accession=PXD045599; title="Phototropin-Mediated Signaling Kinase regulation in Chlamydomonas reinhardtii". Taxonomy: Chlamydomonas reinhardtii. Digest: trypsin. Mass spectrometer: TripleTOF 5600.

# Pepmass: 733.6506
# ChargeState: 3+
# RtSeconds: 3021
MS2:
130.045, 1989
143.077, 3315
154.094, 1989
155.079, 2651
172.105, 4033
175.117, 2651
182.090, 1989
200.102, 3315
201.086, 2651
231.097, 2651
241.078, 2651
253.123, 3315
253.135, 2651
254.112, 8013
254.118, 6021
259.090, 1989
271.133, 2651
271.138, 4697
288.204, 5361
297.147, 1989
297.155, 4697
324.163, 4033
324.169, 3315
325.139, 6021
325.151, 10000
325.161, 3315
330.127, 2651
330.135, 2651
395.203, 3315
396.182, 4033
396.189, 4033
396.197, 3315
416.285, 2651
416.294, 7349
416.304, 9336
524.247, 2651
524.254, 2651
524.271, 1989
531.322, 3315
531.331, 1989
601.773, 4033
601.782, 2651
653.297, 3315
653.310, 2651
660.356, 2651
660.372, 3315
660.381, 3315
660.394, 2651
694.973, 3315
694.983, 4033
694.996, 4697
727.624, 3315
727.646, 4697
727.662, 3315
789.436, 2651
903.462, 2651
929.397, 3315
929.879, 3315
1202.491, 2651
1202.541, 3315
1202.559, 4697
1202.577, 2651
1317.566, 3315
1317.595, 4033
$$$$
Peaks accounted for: {"y1 +R": 175.117, "y2 +L": 288.204, "y3 +K": 416.294, "y4 +D": 531.322, "y5 +E": 660.372, "y6++ +E": 395.203, "y7 +N": 903.462, "b2 +QA": 200.102, "b3 +A": 271.138, "y10-H3PO4": 1202.541, "y10-H3PO4++": 601.773, "y11-H3PO4": 1317.566, "b2-H2O": 182.090, "b3-NH3": 254.112, "b4-H2O": 324.169, "b4-NH3": 325.151, "b5-NH3": 396.189, "b6-H2O": 524.247, "b7-H2O": 653.297, "a2": 172.105, "p-H2O+++": 727.646, "internal-AEE": 330.127}
Proposed peptide: QAAAAEELDDS[+79.9663]DNEEDKLR
Confidence in the match: almost certain, 99%
Mods: phosphorylation on S11
Calculated monoisotopic mass: 2197.9012 Da
Mass error: +13.1 ppm
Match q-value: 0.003
Protein match: PHD-type domain-containing protein (CHLRE_16g694208v5, A0A2K3CSE1)
Residues: 2155-2173
Species: Chlamydomonas reinhardtii